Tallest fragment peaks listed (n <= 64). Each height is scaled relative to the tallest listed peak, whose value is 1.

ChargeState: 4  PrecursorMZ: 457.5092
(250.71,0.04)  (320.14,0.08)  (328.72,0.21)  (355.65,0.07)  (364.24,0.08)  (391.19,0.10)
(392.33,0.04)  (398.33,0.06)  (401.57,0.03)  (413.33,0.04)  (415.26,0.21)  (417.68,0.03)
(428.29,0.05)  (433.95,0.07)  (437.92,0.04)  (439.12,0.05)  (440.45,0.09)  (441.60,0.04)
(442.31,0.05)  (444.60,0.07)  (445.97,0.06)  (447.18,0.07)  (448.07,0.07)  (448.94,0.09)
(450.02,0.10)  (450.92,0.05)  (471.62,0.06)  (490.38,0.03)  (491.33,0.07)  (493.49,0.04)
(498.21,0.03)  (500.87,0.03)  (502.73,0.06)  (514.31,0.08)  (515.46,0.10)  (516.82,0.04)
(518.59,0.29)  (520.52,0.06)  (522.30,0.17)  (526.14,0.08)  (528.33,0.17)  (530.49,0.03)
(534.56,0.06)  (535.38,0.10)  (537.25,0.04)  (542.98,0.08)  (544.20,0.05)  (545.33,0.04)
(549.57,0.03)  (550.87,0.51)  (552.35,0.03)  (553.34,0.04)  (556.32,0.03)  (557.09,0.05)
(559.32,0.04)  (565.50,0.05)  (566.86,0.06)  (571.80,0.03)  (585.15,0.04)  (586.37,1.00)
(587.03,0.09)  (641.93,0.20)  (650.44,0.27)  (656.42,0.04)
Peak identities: 328.72 b6++, 364.24 b7++, 415.26 b4+, 522.30 y9++, 528.33 b5+, 550.87 y10++, 586.37 y11++, 650.44 y12++, 656.42 b6+
Proposed peptide: KTGQIQAGDVIDANKIR
Reliability: secure
Alternative assignments: none in contention
Modifications: none | Calculated monoisotopic mass: 1826.0010 Da | Mass error: +3.7 ppm | Bonds covered: 5 of 16 | Source protein: Putative p76 membrane protein (MHJ_0494, Q4A9J1) | Organism: Mesomycoplasma hyopneumoniae | Observed mass: 1826.008 Da

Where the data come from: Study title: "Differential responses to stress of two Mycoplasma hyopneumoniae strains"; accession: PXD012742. Organisms in this study: Mesomycoplasma hyopneumoniae J and Mesomycoplasma hyopneumoniae 7448. Sample conditions: strain: 7448; treatment: control (no stress). Peptides were produced with trypsin as the protease. Fragmentation was carried out by CID, with LTQ Orbitrap Elite as the instrument. Fragment m/z values are accurate only to about 0.5.